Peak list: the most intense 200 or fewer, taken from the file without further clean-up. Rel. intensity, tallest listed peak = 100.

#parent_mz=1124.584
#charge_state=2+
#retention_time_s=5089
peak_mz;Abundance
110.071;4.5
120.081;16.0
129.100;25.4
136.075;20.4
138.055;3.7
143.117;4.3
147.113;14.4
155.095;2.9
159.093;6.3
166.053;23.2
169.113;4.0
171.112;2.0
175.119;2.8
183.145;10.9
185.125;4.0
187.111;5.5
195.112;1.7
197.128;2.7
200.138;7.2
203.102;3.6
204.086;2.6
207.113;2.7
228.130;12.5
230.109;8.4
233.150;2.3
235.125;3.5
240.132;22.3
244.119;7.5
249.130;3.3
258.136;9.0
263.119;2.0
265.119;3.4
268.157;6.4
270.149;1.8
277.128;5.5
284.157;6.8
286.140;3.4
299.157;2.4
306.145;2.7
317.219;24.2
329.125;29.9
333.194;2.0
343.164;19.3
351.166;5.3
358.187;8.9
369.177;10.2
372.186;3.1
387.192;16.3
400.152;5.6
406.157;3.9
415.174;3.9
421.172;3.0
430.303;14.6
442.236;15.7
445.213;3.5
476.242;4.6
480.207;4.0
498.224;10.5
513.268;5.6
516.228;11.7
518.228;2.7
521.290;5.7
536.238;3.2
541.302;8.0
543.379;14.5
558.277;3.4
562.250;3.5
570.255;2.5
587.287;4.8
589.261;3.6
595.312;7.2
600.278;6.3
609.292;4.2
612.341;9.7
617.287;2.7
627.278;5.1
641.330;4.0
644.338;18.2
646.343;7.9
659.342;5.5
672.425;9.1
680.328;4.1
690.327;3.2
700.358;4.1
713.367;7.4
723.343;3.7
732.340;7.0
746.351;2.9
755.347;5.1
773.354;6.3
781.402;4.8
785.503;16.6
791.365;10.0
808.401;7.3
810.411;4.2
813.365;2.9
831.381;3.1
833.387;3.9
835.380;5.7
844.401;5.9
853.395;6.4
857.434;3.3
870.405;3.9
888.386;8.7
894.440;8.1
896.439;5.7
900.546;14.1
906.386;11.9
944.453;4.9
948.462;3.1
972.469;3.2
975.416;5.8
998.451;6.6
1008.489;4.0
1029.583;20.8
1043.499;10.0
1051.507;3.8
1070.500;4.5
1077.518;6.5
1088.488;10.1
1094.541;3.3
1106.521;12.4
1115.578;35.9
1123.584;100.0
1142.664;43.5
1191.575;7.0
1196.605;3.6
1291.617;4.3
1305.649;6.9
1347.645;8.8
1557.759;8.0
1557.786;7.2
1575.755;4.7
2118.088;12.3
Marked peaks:
147.113: y1
317.219: y3
430.303: y4
543.379: y5
672.425: y6
785.503: y7
900.546: y8
1029.583: y9
1142.664: y10
387.192: b3
516.228: b4
791.365: b6
906.386: b7
1106.521: b9
732.340: b12++
853.395: b14++
240.132: b2-H2O
369.177: b3-H2O
498.224: b4-H2O
773.354: b6-H2O
888.386: b7-H2O
975.416: b8-H2O
1088.488: b9-H2O
844.401: b14-H2O++
1115.578: precursor-H2O++
143.117: LG-CO internal
171.112: LG internal
120.081: Imm-F
Sequence: EKEEFQDSILEDLELLGIK
Confidence: confident
Mods: none
Elemental formula: C100H162N22O36
Matched intensity: 34%
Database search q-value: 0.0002
Stretches of unproven order: E1-E3, F5-Q6, S8-I9, G17-I18

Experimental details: Protease used: trypsin.